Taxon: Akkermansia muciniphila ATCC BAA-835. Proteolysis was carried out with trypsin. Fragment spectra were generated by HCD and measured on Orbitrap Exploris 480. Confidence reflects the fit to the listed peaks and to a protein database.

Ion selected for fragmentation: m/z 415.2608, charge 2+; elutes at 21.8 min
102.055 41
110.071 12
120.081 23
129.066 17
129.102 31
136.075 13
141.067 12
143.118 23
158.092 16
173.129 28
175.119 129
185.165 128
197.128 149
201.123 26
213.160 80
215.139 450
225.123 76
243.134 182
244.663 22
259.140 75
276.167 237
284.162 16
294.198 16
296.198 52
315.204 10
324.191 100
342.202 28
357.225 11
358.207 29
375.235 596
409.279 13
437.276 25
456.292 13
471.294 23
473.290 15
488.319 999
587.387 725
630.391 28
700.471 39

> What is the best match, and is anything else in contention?
ELVLVTR, secure, 99%

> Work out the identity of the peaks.
y4 488.319
y5 587.387
y3 375.235
a2 215.139
y2 276.167
b2 243.134
y1 175.119
int LV-CO 185.165
b3-H2O 324.191
int LV 213.160
b2-H2O 225.123
y2-NH3 259.140
a1 102.055
y6 700.471
y3-NH3 358.207
int VT-CO 173.129
b3 342.202
int VT 201.123
b4-H2O 437.276
y4-NH3 471.294
y4(2+) 244.663
y5(2+) 294.198
y1-NH3 158.092
y3-H2O 357.225

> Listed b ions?
b2 and b3.

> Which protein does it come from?
GTPase HflX (hflX, B2UPE7), residues 191 to 197.

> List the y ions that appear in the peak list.
y1, y2, y3, y4, y5 and y6.